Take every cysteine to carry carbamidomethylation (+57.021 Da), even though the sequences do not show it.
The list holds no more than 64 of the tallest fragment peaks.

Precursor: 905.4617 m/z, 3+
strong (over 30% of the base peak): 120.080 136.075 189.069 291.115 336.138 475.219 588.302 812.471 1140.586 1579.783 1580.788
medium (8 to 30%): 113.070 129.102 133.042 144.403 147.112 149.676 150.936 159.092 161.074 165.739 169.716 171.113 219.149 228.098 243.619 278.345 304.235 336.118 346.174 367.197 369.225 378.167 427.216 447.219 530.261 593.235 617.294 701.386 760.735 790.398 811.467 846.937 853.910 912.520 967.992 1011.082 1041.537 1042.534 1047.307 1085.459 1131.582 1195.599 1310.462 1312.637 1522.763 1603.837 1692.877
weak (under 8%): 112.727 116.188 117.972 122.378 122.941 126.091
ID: GMFVPTFEIIGPIKVD(-h2o)HAYSYYGK
Confidence: 80%
Marked peaks: 120.080 F immonium; 129.102 y1-H2O; 136.075 Y immonium; 147.112 y1; 161.074 a2; 171.113 internal IG; 189.069 b2; 336.138 b3; 346.174 internal PTF; 367.197 y3; 378.167 internal TFE; 475.219 internal PTFE; 530.261 y4; 588.302 internal PTFEI; 617.294 y5; 701.386 internal PTFEII; 790.398 y14++; 846.937 y15++; 967.992 y17++; 1041.537 y18++; 1085.459 y9; 1131.582 y20-H2O++; 1140.586 y20++; 1312.637 y11; 1522.763 y13; 1579.783 y14; 1580.788 y14 13C; 1692.877 y15

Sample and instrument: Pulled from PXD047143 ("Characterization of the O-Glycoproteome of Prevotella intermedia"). organism=Prevotella intermedia ATCC 25611 = DSM 20706. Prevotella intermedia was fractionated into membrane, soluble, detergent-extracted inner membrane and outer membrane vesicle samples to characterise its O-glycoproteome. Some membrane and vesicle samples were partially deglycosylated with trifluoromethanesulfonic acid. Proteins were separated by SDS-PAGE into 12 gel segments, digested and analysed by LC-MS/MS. Sample conditions: strain: ATCC 25611. Digestion protease: trypsin. The instrument in this experiment was Orbitrap Fusion Lumos.